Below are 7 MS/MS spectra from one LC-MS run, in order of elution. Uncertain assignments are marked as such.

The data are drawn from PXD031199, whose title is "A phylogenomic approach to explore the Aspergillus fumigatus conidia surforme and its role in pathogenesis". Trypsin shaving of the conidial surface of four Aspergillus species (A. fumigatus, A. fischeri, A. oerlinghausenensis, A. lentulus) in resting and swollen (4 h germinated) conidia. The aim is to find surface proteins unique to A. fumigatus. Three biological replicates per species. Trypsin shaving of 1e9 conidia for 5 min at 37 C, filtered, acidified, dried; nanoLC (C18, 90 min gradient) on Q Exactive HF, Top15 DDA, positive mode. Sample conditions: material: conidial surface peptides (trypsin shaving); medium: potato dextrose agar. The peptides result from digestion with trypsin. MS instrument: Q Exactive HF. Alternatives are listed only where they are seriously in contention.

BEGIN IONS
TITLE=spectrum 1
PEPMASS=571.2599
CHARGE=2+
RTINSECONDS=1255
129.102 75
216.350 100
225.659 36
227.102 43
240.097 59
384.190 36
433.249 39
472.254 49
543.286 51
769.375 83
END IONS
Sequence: EQDPEAAPER (90%)
Mods: none; Precursor mass error: +0.5 ppm; Backbone bonds with an ion: 3 of 9
Assigned peaks: 769.375 [y7]; 240.097 [b2-H2O]; 543.286 [y5]; 472.254 [y4]; 227.102 [int PE]; 384.190 [y3-NH3]

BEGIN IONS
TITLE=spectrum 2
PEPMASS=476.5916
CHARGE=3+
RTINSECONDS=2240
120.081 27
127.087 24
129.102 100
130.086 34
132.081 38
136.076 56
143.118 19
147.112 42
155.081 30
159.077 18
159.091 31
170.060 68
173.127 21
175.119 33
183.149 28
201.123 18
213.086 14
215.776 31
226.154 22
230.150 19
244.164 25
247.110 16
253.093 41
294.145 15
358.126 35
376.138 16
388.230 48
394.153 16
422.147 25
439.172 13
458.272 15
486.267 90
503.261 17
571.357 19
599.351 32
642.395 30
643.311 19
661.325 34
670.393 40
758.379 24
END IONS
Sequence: SRLEIAPGTDAAAR (99%)
Mods: none; Precursor mass error: +0.1 ppm; Backbone bonds with an ion: 7 of 13
Assigned peaks: 486.267 [b4]; 388.230 [y4]; 670.393 [b6]; 661.325 [y7]; 175.119 [y1]; 599.351 [b5]; 642.395 [a6]; 758.379 [y8]; 571.357 [a5]; 643.311 [y7-H2O]; 503.261 [y5]; 458.272 [a4]; 294.145 [y6-NH3++]

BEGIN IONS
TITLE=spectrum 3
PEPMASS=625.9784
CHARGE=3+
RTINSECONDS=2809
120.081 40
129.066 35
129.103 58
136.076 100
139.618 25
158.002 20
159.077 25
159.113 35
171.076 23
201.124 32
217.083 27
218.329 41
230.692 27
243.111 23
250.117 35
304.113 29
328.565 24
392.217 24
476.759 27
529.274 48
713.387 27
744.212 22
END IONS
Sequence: GANYVSESVQQALHGTSK (90%)
Mods: none; Precursor mass error: +0.6 ppm; Backbone bonds with an ion: 5 of 17
Assigned peaks: 136.076 [imm Y]; 129.103 [y1-H2O]; 529.274 [y5]; 129.066 [b2]; 304.113 [int SES]; 713.387 [y7]; 392.217 [y4]; 243.111 [b3]

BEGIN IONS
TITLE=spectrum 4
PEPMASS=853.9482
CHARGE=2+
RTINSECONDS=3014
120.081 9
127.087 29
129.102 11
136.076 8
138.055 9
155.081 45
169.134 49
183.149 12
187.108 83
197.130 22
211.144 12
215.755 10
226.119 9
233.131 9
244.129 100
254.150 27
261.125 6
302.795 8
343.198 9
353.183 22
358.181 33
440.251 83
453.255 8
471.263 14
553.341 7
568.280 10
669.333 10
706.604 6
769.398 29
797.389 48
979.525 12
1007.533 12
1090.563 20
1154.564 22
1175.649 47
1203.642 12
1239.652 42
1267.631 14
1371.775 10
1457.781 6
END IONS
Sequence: GAPARDTGAPIM(ox)IPVGPA (99%)
Mods: oxidation on M12; Precursor mass error: -0.2 ppm; Backbone bonds with an ion: 11 of 17
Assigned peaks: 244.129 [y3]; 440.251 [y5]; 187.108 [y2]; 169.134 [int PV-CO]; 797.389 [b9]; 155.081 [int GP]; 358.181 [int PIM(ox)]; 127.087 [int GP-CO]; 769.398 [a9]; 254.150 [int PVG]; 197.130 [int PV]; 1154.564 [b12]; 1090.563 [b12-CH4SO]; 471.263 [int PIM(ox)I]; 211.144 [int PI]; 183.149 [int PI-CO]; 1007.533 [b11]; 1203.642 [b13-CH4SO]; 568.280 [b6]; 669.333 [b7]; 343.198 [y4]; 226.119 [b3]; 233.131 [int IM(ox)-CO]; 453.255 [b5]; 553.341 [y6]; 261.125 [int IM(ox)]

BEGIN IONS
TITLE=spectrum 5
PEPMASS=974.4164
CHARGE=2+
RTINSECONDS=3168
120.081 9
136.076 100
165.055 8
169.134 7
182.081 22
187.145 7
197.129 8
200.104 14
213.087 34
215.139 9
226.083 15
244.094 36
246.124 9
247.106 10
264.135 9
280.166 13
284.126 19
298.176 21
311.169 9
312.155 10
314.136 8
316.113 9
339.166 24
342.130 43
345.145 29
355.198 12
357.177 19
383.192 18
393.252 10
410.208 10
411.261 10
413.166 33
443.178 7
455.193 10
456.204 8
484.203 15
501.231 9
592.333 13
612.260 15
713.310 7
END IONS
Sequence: ENLAGSDGFTPDEAAQYY (60%)
Assigned peaks: 136.076 [imm Y]; 342.130 [int PDE]; 244.094 [b2]; 413.166 [int PDEA]; 345.145 [y2]; 339.166 [b3-H2O]; 182.081 [y1]; 357.177 [b3]; 484.203 [int PDEAA]; 226.083 [b2-H2O]; 612.260 [int PDEAAQ]; 410.208 [b4-H2O]; 455.193 [y3-H2O]; 120.081 [imm F]; 316.113 [int DEA]; 314.136 [int TPD]; 443.178 [int TPDE]

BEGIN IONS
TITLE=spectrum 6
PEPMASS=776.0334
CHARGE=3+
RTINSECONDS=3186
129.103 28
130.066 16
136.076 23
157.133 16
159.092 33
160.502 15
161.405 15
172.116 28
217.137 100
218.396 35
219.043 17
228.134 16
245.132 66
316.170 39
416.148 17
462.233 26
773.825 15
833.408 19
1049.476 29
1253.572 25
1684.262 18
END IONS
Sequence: MIAIGGWGDTAGFSEGAKDEASR (90%)
Mods: none; Precursor mass error: +3.8 ppm; Backbone bonds with an ion: 6 of 22
Assigned peaks: 217.137 [a2]; 245.132 [b2]; 316.170 [b3]; 159.092 [imm W]; 1049.476 [y10]; 462.233 [y4]; 1253.572 [y12]; 833.408 [y8]; 228.134 [int IGG]

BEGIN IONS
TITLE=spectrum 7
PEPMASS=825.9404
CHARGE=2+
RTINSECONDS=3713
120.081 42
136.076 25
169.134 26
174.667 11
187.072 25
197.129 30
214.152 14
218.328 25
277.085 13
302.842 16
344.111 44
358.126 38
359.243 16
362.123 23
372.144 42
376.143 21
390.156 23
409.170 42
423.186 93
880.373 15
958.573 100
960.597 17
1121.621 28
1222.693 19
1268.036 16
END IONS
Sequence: GEIETYPLFLEAIR (90%)
Mods: none; Precursor mass error: -0.1 ppm; Backbone bonds with an ion: 5 of 13
Assigned peaks: 958.573 [y8]; 120.081 [imm F]; 1121.621 [y9]; 136.076 [imm Y]; 187.072 [b2]; 1222.693 [y10]; 359.243 [y3]